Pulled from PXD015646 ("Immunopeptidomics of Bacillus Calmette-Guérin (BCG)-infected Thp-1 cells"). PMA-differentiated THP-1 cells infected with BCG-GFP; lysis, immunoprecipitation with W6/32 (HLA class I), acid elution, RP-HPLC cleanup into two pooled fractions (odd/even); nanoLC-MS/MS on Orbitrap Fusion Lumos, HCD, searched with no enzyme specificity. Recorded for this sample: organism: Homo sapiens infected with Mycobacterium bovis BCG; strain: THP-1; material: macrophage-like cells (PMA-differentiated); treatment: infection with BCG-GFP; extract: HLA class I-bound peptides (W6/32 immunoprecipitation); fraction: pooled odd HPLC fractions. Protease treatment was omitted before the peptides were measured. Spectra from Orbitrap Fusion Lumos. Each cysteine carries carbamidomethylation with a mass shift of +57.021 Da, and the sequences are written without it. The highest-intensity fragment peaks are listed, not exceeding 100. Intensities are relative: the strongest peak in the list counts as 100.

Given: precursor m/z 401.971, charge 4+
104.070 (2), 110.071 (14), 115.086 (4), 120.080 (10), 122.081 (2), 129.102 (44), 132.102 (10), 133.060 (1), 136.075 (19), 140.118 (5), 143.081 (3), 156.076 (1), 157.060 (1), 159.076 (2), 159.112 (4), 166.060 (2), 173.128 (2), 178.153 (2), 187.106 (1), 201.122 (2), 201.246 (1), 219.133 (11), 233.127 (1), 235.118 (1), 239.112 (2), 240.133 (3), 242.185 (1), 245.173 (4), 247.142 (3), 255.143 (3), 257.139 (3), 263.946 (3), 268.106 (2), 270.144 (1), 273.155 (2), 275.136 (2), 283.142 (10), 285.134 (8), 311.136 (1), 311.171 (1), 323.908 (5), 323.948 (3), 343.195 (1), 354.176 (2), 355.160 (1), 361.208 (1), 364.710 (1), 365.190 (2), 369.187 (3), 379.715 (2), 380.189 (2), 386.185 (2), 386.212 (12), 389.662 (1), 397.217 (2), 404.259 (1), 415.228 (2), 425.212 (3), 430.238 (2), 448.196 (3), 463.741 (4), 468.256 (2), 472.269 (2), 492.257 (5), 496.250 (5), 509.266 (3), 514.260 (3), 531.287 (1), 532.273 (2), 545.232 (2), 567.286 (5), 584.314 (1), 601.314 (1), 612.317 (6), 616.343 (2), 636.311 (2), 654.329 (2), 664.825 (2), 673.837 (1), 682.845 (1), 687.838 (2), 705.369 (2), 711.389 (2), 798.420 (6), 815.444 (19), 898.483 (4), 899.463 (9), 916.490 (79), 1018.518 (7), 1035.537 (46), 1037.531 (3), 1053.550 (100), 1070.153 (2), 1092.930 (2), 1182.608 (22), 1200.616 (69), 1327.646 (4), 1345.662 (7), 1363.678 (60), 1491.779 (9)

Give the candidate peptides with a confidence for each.
- LKYFHTSVSRPGRG 0.99

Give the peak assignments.
1053.550 [y10] | 916.490 [y9] | 1200.616 [y11] | 1363.678 [y12] | 1035.537 [y10-H2O] | 1182.608 [y11-H2O] | 136.075 [immonium Y] | 815.444 [y8] | 110.071 [immonium H] | 386.212 [y4] | 120.080 [immonium F] | 283.142 [internal-YF-CO] | 1491.779 [y13] | 899.463 [y9-NH3] | 285.134 [internal-FH] | 1345.662 [y12-H2O] | 798.420 [y8-NH3] | 612.317 [y6-NH3] | 898.483 [y9-H2O] | 159.112 [internal-SV-CO] | 448.196 [internal-YFH] | 425.212 [internal-HTSV] | 369.187 [y4-NH3] | 257.139 [internal-FH-CO] | 239.112 [internal-HT] | 430.238 [internal-SVSR] | 711.389 [y7-NH3] | 187.106 [internal-SV] | 673.837 [y12-NH3++] | 242.185 [b2] | 364.710 [y7++] | 311.136 [internal-YF]

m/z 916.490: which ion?
For m/z 916.490, the assignment is y9: the last 9 residues (TSVSRPGRG), charge 1+.

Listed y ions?
y4, y7, y8, y9, y10, y11, y12 and y13.

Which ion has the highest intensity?
The identity of the m/z 1053.550 peak is y10: the last 10 residues (HTSVSRPGRG), charge 1+.